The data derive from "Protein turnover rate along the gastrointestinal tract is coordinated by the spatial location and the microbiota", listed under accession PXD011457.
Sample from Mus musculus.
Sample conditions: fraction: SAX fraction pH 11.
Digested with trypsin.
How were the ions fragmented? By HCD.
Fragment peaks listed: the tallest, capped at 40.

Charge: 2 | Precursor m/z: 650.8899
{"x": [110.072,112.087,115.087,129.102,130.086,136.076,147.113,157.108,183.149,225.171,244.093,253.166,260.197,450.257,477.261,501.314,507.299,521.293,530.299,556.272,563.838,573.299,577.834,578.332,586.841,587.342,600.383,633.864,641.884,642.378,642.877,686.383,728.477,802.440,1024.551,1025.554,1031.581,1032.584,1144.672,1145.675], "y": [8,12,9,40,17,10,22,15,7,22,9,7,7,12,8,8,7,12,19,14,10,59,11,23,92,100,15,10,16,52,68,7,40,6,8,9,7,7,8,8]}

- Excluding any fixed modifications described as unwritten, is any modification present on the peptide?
  No.

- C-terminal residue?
  K, that is, lysine.

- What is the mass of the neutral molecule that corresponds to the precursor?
  1299.765 Da, calculated as (m/z − 1.00728) × 2.

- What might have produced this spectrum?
  RLTSDLGRAAIK
Est. probability: 99%

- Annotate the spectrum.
  112.087 Imm-R-NH3
129.102 y1-H2O+
130.086 y1-NH3+
147.113 y1+
253.166 b2-NH3+
260.197 y2+
450.257 b8++
477.261 b9-NH3++
521.293 b10++
556.272 b5-NH3+
563.838 y11-H2O++
573.299 b5+
577.834 b11++
641.884 p-H2O++
642.378 p-NH3++
642.877 p-NH3++ isotope
686.383 b6+
728.477 y7+
1024.551 b10-NH3+
1025.554 b10-NH3+ isotope
1031.581 y10+
1032.584 y10+ isotope
1144.672 y11+
1145.675 y11+ isotope

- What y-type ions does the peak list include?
  y1, y2, y7, y10 and y11.